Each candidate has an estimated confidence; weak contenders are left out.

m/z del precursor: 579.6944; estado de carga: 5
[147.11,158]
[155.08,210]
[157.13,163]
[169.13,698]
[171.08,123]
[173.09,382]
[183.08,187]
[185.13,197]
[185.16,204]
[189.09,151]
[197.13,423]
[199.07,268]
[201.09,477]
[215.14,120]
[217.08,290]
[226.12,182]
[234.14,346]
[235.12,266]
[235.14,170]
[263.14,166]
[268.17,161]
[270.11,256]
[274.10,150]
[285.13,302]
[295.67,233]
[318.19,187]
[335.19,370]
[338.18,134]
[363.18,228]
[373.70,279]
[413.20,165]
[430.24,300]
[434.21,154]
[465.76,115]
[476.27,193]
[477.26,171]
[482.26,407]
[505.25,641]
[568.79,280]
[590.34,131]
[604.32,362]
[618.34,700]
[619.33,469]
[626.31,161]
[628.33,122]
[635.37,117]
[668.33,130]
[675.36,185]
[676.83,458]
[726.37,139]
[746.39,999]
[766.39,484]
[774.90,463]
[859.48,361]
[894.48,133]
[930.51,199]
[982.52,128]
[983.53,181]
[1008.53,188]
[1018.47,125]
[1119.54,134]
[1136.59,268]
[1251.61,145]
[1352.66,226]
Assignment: AAPHGAIQLAEASEPVTDGANKFHFTSK [almost certain, 99%]
Modified residues: none | Calculated monoisotopic mass: 2893.4359 Da | Mass error: -0.1 ppm | Explained intensity: 80% | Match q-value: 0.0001 | Protein match: PH domain-containing protein (MMYC01_201782, A0A175VVQ1) | Protein's organism: Madurella mycetomatis | Measured neutral mass: 2893.436 Da | Residues the ladder does not order: A1-G5, E11-E14, G19-A20
Identified fragments:
mz,ion
147.11,y(1)
157.13,int(AI-CO)
169.13,int(PV-CO)
171.08,int(TS-H2O)
173.09,int(AE-CO)
183.08,int(AE-H2O)
185.13,int(AI)
189.09,int(TS)
197.13,int(PV)
199.07,int(SE-H2O)
201.09,int(AE)
217.08,int(SE)
234.14,y(2)
235.12,int(PH)
274.10,int(TDG)
285.13,int(FH)
335.19,y(3)
363.18,int(APHG)
373.70,b(8)(2+)
413.20,int(SEPV)
430.24,b(9)(2+)
434.21,b(5)
465.76,b(10)(2+)
482.26,y(4)
505.25,b(6)
568.79,y(10)(2+)
590.34,a(7)
604.32,int(PHGAIQ)
618.34,b(7)
619.33,y(5)
626.31,y(11)(2+)
668.33,y(12)-NH3(2+)
676.83,y(12)(2+)
726.37,y(13)(2+)
746.39,b(8)
766.39,y(6)
774.90,y(14)(2+)
859.48,b(9)
894.48,y(7)
930.51,b(10)
1008.53,y(8)
1136.59,y(10)
1251.61,y(11)
1352.66,y(12)

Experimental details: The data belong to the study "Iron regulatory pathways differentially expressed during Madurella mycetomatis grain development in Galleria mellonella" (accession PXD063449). Derived from Madurella mycetomatis. Recorded for this sample: strain: MM55; material: mycelia; treatment: iron limitation; time: 7 days; medium: iron-deplete yeast nitrogen base with glucose and glutamine, pH 6.5; extract: SDS lysate, FASP tryptic digest. Cleavage enzyme: trypsin. Instrument: Q Exactive, HCD.